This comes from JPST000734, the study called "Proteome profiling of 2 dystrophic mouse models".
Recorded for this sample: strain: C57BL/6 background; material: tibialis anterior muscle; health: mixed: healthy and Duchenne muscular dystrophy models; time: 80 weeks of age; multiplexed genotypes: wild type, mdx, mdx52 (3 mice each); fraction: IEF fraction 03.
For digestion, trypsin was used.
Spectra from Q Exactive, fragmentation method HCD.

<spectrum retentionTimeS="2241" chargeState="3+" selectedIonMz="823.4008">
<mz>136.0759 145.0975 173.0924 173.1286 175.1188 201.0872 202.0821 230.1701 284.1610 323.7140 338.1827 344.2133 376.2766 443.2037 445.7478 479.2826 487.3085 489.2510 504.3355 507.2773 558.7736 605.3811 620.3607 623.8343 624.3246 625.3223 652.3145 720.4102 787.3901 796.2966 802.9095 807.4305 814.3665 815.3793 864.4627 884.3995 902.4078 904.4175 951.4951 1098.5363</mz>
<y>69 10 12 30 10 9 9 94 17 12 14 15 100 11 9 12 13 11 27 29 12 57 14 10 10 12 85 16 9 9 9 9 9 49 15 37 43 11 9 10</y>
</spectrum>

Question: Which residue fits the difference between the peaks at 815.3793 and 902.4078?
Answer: Gap: 87.0285 | Match: serine (S) | Residue mass: 87.0320

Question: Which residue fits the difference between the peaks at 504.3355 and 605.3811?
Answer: Gap of 101.0456 observed, consistent with residue mass 101.0477 for threonine (T).

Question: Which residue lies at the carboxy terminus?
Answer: It is lysine (K).

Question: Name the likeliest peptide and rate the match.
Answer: [+229.1629]-DSGYYSLTAENSSGSDTQK[+229.1629] [99%]

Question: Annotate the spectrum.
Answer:
  136.0759 Y immonium
  145.0975 internal TA-CO
  173.0924 internal TA
  201.0872 internal AE
  202.0821 internal NS
  230.1701 intact tag
  376.2766 y1+
  487.3085 y2-NH3+
  489.2510 b3+
  504.3355 y2+
  605.3811 y3+
  652.3145 b4+
  720.4102 y4+
  815.3793 b5+
  864.4627 y6+
  884.3995 b6-H2O+
  902.4078 b6+
  951.4951 y7+
  1098.5363 b8-H2O+